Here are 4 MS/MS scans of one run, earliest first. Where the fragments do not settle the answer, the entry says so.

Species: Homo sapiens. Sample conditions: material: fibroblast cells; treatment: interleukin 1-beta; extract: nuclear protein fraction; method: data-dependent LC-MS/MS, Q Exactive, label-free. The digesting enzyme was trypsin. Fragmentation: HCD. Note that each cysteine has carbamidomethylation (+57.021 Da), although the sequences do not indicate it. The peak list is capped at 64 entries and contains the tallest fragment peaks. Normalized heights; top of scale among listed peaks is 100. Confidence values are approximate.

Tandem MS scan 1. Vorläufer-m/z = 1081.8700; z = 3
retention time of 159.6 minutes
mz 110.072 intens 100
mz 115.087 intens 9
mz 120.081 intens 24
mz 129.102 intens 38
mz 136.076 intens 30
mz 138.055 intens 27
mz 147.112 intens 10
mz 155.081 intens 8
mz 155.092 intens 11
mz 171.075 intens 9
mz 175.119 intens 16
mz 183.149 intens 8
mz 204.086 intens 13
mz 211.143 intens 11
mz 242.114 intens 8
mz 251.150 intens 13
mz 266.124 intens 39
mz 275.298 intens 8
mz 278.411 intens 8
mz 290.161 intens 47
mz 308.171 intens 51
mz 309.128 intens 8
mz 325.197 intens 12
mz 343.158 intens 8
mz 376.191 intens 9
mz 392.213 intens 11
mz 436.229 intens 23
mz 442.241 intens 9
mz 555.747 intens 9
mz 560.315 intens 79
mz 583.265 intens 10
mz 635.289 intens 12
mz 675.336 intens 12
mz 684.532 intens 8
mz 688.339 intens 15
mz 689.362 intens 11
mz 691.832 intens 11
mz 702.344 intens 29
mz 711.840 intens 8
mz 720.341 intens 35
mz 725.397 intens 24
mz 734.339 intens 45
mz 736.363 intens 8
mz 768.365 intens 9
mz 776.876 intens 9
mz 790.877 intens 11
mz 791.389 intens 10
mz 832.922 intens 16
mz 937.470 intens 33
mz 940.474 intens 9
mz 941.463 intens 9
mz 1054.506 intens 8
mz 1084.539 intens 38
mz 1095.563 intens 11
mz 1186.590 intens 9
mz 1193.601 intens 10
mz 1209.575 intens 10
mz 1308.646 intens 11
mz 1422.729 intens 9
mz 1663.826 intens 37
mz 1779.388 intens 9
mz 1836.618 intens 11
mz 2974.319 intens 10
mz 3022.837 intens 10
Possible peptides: {"GLHQM(+15.99)GIKYDGNHIPGSPLQFYVDAINSR": "strong"}
Interpreted peaks:
mz 110.072 intens 100 imm(H)
mz 115.087 intens 9 none
mz 120.081 intens 24 imm(F)
mz 129.102 intens 38 none
mz 136.076 intens 30 imm(Y)
mz 138.055 intens 27 none
mz 147.112 intens 10 none
mz 155.081 intens 8 internal PG
mz 155.092 intens 11 none
mz 171.075 intens 9 none
mz 175.119 intens 16 y1
mz 183.149 intens 8 internal IP-CO
mz 204.086 intens 13 none
mz 211.143 intens 11 internal IP
mz 242.114 intens 8 internal PGS
mz 251.150 intens 13 internal LH
mz 266.124 intens 39 internal HQ
mz 275.298 intens 8 none
mz 278.411 intens 8 none
mz 290.161 intens 47 b3-H2O
mz 308.171 intens 51 b3
mz 309.128 intens 8 internal GNH
mz 325.197 intens 12 none
mz 343.158 intens 8 none
mz 376.191 intens 9 y3
mz 392.213 intens 11 none
mz 436.229 intens 23 b4
mz 442.241 intens 9 none
mz 555.747 intens 9 none
mz 560.315 intens 79 y5
mz 583.265 intens 10 b5
mz 635.289 intens 12 none
mz 675.336 intens 12 y6
mz 684.532 intens 8 none
mz 688.339 intens 15 none
mz 689.362 intens 11 none
mz 691.832 intens 11 none
mz 702.344 intens 29 none
mz 711.840 intens 8 none
mz 720.341 intens 35 none
mz 725.397 intens 24 none
mz 734.339 intens 45 b13++
mz 736.363 intens 8 none
mz 768.365 intens 9 none
mz 776.876 intens 9 none
mz 790.877 intens 11 b14++
mz 791.389 intens 10 none
mz 832.922 intens 16 none
mz 937.470 intens 33 y8
mz 940.474 intens 9 none
mz 941.463 intens 9 none
mz 1054.506 intens 8 none
mz 1084.539 intens 38 y9
mz 1095.563 intens 11 none
mz 1186.590 intens 9 none
mz 1193.601 intens 10 none
mz 1209.575 intens 10 none
mz 1308.646 intens 11 y11-NH3
mz 1422.729 intens 9 y12
mz 1663.826 intens 37 y15
mz 1779.388 intens 9 none
mz 1836.618 intens 11 none
mz 2974.319 intens 10 none
mz 3022.837 intens 10 none

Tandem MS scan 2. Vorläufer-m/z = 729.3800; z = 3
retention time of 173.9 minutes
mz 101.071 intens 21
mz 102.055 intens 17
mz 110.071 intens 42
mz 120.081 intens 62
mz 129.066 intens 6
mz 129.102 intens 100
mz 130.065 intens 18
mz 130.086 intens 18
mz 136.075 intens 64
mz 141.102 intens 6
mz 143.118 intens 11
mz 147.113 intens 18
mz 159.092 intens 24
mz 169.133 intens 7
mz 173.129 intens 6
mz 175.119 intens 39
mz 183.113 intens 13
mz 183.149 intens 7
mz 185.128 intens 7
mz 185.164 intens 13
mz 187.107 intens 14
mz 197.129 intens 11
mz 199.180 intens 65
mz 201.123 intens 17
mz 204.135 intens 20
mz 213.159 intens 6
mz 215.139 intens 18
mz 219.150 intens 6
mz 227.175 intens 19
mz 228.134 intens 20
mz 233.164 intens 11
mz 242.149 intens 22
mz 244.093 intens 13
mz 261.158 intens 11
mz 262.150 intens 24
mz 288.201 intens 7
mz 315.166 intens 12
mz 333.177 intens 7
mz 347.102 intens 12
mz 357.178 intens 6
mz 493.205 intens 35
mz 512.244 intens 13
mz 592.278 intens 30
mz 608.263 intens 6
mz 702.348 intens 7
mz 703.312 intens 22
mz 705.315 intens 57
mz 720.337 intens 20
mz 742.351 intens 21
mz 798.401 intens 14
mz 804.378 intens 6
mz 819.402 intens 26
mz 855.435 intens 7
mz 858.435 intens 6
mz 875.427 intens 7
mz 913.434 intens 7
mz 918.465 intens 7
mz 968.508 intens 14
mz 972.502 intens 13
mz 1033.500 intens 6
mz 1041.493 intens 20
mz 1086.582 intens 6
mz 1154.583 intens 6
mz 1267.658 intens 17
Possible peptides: {"LLQDVRQDLADVVQVCEGK via the M+1 peak": "strong"}
Interpreted peaks:
mz 101.071 intens 21 imm(Q)
mz 102.055 intens 17 imm(E)
mz 110.071 intens 42 none
mz 120.081 intens 62 none
mz 129.066 intens 6 none
mz 129.102 intens 100 y1-H2O
mz 130.065 intens 18 none
mz 130.086 intens 18 y1-NH3
mz 136.075 intens 64 none
mz 141.102 intens 6 none
mz 143.118 intens 11 none
mz 147.113 intens 18 y1
mz 159.092 intens 24 none
mz 169.133 intens 7 none
mz 173.129 intens 6 none
mz 175.119 intens 39 none
mz 183.113 intens 13 none
mz 183.149 intens 7 none
mz 185.128 intens 7 none
mz 185.164 intens 13 none
mz 187.107 intens 14 y2-NH3
mz 197.129 intens 11 none
mz 199.180 intens 65 a2
mz 201.123 intens 17 none
mz 204.135 intens 20 y2
mz 213.159 intens 6 none
mz 215.139 intens 18 none
mz 219.150 intens 6 none
mz 227.175 intens 19 b2
mz 228.134 intens 20 none
mz 233.164 intens 11 none
mz 242.149 intens 22 none
mz 244.093 intens 13 none
mz 261.158 intens 11 none
mz 262.150 intens 24 none
mz 288.201 intens 7 none
mz 315.166 intens 12 y3-H2O
mz 333.177 intens 7 y3
mz 347.102 intens 12 internal CEG
mz 357.178 intens 6 internal LQD
mz 493.205 intens 35 y4
mz 512.244 intens 13 none
mz 592.278 intens 30 y5
mz 608.263 intens 6 none
mz 702.348 intens 7 none
mz 703.312 intens 22 y6-NH3
mz 705.315 intens 57 none
mz 720.337 intens 20 y6
mz 742.351 intens 21 none
mz 798.401 intens 14 none
mz 804.378 intens 6 none
mz 819.402 intens 26 y7
mz 855.435 intens 7 none
mz 858.435 intens 6 y15++
mz 875.427 intens 7 none
mz 913.434 intens 7 none
mz 918.465 intens 7 y8
mz 968.508 intens 14 b8
mz 972.502 intens 13 none
mz 1033.500 intens 6 y9
mz 1041.493 intens 20 none
mz 1086.582 intens 6 none
mz 1154.583 intens 6 none
mz 1267.658 intens 17 b11

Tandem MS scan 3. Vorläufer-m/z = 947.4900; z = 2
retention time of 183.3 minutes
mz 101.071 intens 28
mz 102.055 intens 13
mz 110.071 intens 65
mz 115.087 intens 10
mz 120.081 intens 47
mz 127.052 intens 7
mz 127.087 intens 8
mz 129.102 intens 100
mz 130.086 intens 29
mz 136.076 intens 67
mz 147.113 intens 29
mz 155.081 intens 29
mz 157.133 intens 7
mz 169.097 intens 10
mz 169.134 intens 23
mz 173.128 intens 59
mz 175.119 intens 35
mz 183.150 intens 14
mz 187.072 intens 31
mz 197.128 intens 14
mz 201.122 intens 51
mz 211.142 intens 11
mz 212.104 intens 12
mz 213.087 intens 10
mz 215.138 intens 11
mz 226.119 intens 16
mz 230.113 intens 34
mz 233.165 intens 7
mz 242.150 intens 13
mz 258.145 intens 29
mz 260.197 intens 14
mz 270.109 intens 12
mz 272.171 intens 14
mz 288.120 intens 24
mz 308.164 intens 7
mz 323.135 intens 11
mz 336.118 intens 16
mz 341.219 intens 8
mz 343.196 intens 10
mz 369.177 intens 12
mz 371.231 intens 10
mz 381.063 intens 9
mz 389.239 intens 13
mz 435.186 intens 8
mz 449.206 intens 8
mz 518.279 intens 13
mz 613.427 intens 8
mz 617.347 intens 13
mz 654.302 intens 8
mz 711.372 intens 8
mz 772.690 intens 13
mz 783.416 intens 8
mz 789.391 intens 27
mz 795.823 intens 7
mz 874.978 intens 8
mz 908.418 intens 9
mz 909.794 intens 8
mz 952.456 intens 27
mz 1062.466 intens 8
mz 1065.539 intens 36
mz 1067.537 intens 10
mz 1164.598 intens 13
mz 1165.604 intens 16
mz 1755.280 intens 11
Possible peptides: {"SLGETQ(+0.98)LVLYGDVEELK": "moderate", "SLGETQLVLYGDVEELK via the M+1 peak": "very weak"}
Interpreted peaks (top candidate):
mz 101.071 intens 28 none
mz 102.055 intens 13 imm(E)
mz 110.071 intens 65 none
mz 115.087 intens 10 none
mz 120.081 intens 47 none
mz 127.052 intens 7 none
mz 127.087 intens 8 none
mz 129.102 intens 100 y1-H2O
mz 130.086 intens 29 y1-NH3
mz 136.076 intens 67 imm(Y)
mz 147.113 intens 29 y1
mz 155.081 intens 29 none
mz 157.133 intens 7 none
mz 169.097 intens 10 none
mz 169.134 intens 23 none
mz 173.128 intens 59 a2
mz 175.119 intens 35 none
mz 183.150 intens 14 none
mz 187.072 intens 31 none
mz 197.128 intens 14 none
mz 201.122 intens 51 b2
mz 211.142 intens 11 none
mz 212.104 intens 12 none
mz 213.087 intens 10 none
mz 215.138 intens 11 none
mz 226.119 intens 16 none
mz 230.113 intens 34 none
mz 233.165 intens 7 none
mz 242.150 intens 13 none
mz 258.145 intens 29 b3
mz 260.197 intens 14 y2
mz 270.109 intens 12 none
mz 272.171 intens 14 none
mz 288.120 intens 24 internal GET
mz 308.164 intens 7 none
mz 323.135 intens 11 none
mz 336.118 intens 16 internal YGD
mz 341.219 intens 8 none
mz 343.196 intens 10 none
mz 369.177 intens 12 b4-H2O
mz 371.231 intens 10 y3-H2O
mz 381.063 intens 9 none
mz 389.239 intens 13 y3
mz 435.186 intens 8 internal YGDV
mz 449.206 intens 8 none
mz 518.279 intens 13 y4
mz 613.427 intens 8 none
mz 617.347 intens 13 y5
mz 654.302 intens 8 none
mz 711.372 intens 8 none
mz 772.690 intens 13 none
mz 783.416 intens 8 none
mz 789.391 intens 27 y7
mz 795.823 intens 7 none
mz 874.978 intens 8 none
mz 908.418 intens 9 none
mz 909.794 intens 8 none
mz 952.456 intens 27 y8
mz 1062.466 intens 8 none
mz 1065.539 intens 36 y9
mz 1067.537 intens 10 none
mz 1164.598 intens 13 y10
mz 1165.604 intens 16 y10 isotope
mz 1755.280 intens 11 none

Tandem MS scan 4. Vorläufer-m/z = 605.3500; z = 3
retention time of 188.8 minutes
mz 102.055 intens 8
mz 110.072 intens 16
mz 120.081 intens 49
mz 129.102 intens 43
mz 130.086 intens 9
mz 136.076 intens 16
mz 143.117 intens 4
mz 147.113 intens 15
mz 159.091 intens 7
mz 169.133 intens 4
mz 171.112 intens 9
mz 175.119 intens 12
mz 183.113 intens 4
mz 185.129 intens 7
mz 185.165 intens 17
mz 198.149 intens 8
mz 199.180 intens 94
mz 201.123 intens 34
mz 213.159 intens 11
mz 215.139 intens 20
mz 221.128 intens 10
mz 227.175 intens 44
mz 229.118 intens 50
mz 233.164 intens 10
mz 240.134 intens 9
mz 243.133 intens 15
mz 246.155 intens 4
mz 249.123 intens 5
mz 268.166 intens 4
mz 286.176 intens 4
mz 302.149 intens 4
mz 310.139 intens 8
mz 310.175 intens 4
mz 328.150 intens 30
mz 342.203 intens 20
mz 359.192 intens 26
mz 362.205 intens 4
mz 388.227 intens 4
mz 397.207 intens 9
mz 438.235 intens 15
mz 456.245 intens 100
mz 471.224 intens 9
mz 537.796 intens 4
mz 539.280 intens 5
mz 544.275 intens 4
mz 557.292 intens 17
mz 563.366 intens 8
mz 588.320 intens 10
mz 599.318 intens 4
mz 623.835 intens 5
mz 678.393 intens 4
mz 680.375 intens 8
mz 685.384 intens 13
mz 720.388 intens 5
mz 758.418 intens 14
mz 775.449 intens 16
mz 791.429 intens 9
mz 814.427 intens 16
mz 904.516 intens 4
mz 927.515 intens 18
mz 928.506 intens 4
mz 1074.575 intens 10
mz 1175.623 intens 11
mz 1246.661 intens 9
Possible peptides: {"ILVELATFLEKTPPDK": "very strong"}
Interpreted peaks:
mz 102.055 intens 8 imm(E)
mz 110.072 intens 16 none
mz 120.081 intens 49 imm(F)
mz 129.102 intens 43 y1-H2O
mz 130.086 intens 9 y1-NH3
mz 136.076 intens 16 none
mz 143.117 intens 4 none
mz 147.113 intens 15 y1
mz 159.091 intens 7 none
mz 169.133 intens 4 none
mz 171.112 intens 9 none
mz 175.119 intens 12 none
mz 183.113 intens 4 none
mz 185.129 intens 7 internal LA
mz 185.165 intens 17 internal LV-CO
mz 198.149 intens 8 none
mz 199.180 intens 94 a2
mz 201.123 intens 34 internal VE-CO
mz 213.159 intens 11 internal LV
mz 215.139 intens 20 internal EL-CO
mz 221.128 intens 10 internal TF-CO
mz 227.175 intens 44 b2
mz 229.118 intens 50 internal VE
mz 233.164 intens 10 none
mz 240.134 intens 9 none
mz 243.133 intens 15 internal EL
mz 246.155 intens 4 none
mz 249.123 intens 5 internal TF
mz 268.166 intens 4 internal LAT-H2O
mz 286.176 intens 4 internal LAT
mz 302.149 intens 4 none
mz 310.139 intens 8 internal PPD
mz 310.175 intens 4 none
mz 328.150 intens 30 none
mz 342.203 intens 20 internal LVE
mz 359.192 intens 26 y3
mz 362.205 intens 4 internal TFL
mz 388.227 intens 4 none
mz 397.207 intens 9 none
mz 438.235 intens 15 y4-H2O
mz 456.245 intens 100 y4
mz 471.224 intens 9 none
mz 537.796 intens 4 y9++
mz 539.280 intens 5 y5-H2O
mz 544.275 intens 4 none
mz 557.292 intens 17 y5
mz 563.366 intens 8 none
mz 588.320 intens 10 y10++
mz 599.318 intens 4 none
mz 623.835 intens 5 y11++
mz 678.393 intens 4 none
mz 680.375 intens 8 y12++
mz 685.384 intens 13 y6
mz 720.388 intens 5 none
mz 758.418 intens 14 none
mz 775.449 intens 16 none
mz 791.429 intens 9 none
mz 814.427 intens 16 y7
mz 904.516 intens 4 none
mz 927.515 intens 18 y8
mz 928.506 intens 4 none
mz 1074.575 intens 10 y9
mz 1175.623 intens 11 y10
mz 1246.661 intens 9 y11